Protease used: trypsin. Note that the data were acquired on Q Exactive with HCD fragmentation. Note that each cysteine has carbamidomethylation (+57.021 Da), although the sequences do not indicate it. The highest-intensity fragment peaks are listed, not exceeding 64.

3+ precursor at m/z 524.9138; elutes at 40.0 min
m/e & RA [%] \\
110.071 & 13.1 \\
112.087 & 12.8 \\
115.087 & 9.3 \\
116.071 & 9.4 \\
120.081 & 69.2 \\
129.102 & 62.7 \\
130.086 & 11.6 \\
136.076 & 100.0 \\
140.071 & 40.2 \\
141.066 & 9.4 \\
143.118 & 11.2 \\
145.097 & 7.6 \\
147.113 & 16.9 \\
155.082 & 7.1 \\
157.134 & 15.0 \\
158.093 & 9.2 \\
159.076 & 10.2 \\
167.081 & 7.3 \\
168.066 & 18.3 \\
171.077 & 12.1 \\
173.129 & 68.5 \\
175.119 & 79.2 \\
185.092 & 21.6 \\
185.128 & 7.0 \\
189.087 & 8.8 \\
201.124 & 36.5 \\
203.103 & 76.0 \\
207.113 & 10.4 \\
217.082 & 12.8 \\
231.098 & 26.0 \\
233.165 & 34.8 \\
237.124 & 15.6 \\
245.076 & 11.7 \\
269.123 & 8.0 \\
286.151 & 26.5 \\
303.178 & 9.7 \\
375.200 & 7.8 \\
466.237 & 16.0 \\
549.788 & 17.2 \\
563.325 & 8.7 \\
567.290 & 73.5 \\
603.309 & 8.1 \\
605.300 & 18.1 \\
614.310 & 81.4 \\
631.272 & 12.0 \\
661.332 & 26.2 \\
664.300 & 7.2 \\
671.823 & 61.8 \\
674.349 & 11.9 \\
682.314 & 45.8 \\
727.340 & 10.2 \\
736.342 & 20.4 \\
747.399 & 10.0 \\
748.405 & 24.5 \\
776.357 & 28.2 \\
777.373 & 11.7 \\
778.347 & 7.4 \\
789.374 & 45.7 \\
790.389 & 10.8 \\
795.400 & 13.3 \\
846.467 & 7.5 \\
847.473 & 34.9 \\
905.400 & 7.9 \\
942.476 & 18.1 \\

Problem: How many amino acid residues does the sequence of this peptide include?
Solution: 12 residues in total.

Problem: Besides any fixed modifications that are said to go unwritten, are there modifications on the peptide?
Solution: Nope.

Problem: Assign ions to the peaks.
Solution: 175.119 y1 +R | 303.178 y2 +Q | 466.237 y3 +Y | 567.290 y4 +T | 682.314 y5 +D | 795.400 y6 +I | 942.476 y7 +F | 549.788 y8++ +R | 614.310 y9++ +E | 671.823 y10++ +D | 736.342 y11++ +E | 231.098 b2 +TE | 631.272 b5 +DER | 778.347 b6 +F | 158.093 y1-NH3 | 286.151 y2-NH3 | 664.300 y5-H2O | 605.300 y9-H2O++ | 727.340 y11-H2O++ | 203.103 a2 | 189.087 DT-CO internal | 217.082 DT internal | 245.076 ED internal | 112.087 imm R-NH3 | 120.081 imm F | 136.076 imm Y

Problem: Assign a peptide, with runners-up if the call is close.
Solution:
1. TEDERFIDTYQR [99%]

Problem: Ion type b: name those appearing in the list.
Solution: b2, b5 and b6.

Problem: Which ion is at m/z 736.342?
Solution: That's y11++ at m/z 736.342, in other words the last 11 residues (EDERFIDTYQR), charge 2+.

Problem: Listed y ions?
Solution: y1, y2, y3, y4, y5, y6, y7, y8, y9, y10 and y11.

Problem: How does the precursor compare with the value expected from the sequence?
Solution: Error -1.3 ppm vs. calculated m/z 524.9145.